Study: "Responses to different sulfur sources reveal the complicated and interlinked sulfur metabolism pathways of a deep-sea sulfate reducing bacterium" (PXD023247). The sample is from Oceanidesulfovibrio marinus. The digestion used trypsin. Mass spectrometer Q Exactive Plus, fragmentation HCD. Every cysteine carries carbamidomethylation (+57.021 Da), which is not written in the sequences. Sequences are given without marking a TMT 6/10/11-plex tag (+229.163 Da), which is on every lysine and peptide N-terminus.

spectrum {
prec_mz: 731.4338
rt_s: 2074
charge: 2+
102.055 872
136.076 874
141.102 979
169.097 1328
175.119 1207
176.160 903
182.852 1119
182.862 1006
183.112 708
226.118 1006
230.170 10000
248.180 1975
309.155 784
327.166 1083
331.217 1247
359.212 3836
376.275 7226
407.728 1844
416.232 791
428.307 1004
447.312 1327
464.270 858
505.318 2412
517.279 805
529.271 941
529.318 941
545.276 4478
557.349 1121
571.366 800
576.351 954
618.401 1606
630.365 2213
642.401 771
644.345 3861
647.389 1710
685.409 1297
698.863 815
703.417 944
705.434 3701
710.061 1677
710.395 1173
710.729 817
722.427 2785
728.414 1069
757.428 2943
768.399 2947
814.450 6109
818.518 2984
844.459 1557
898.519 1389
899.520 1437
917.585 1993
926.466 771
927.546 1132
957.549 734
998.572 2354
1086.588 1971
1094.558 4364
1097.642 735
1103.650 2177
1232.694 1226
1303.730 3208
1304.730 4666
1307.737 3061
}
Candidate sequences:
1. EGEVLSLEK, 0.99
Formula: C59[13C]8H114N12[15N]2O21
Share of listed intensity explained: 46%
From protein: Ribonuclease Y (rny, A0A6P1ZJR1)
Position in protein: 109-117
Assigned peaks:
imm E: 102.055
whole tag: 230.170
a1+: 331.217
b1+: 359.212
y1+: 376.275
b2+: 416.232
y2+: 505.318
a3+: 517.279
b3+: 545.276
y3+: 618.401
b4+: 644.345
y4+: 705.434
precursor-H2O++: 722.427
b5+: 757.428
y5+: 818.518
b6+: 844.459
y6+: 917.585
b7+: 957.549
b8+: 1086.588
y8+: 1103.650